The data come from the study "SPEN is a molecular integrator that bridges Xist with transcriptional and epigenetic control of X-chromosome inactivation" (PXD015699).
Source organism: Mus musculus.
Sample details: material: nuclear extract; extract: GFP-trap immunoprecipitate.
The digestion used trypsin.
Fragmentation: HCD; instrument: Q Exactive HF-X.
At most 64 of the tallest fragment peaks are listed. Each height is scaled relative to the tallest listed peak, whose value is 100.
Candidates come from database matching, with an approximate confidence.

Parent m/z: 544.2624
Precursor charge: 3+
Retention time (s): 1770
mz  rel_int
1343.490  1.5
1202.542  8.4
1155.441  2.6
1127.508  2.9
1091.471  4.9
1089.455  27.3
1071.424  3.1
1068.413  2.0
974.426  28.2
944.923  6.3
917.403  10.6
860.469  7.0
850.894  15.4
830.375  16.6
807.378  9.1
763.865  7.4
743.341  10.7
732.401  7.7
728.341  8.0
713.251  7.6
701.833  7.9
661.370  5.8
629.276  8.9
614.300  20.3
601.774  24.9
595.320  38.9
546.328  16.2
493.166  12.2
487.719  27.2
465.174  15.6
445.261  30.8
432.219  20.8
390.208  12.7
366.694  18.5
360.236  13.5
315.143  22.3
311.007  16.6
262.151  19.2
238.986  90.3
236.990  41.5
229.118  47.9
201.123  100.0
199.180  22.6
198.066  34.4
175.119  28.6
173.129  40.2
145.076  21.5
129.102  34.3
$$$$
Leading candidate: VESLLN[+0.9840]GSSESHQSR
Confidence: 0.99
Formula: C65H107N21O28 | Monoisotopic mass: 1629.7594 Da | Precursor mass error: +3.6 ppm | Bonds covered: 11 of 14 | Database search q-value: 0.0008 | Residues the ladder does not order: V1-E2, S3-L4, S11-H12
What each peak is:
| m/z | ion |
|---|---|
| 175.12 | y1 |
| 201.12 | a2 |
| 229.12 | b2 |
| 262.15 | y2 |
| 390.21 | y3 |
| 487.72 | y9²⁺ |
| 601.77 | y11²⁺ |
| 614.30 | y5 |
| 701.83 | y13²⁺ |
| 743.34 | y6 |
| 830.38 | y7 |
| 917.40 | y8 |
| 974.43 | y9 |
| 1089.46 | y10 |
| 1202.54 | y11 |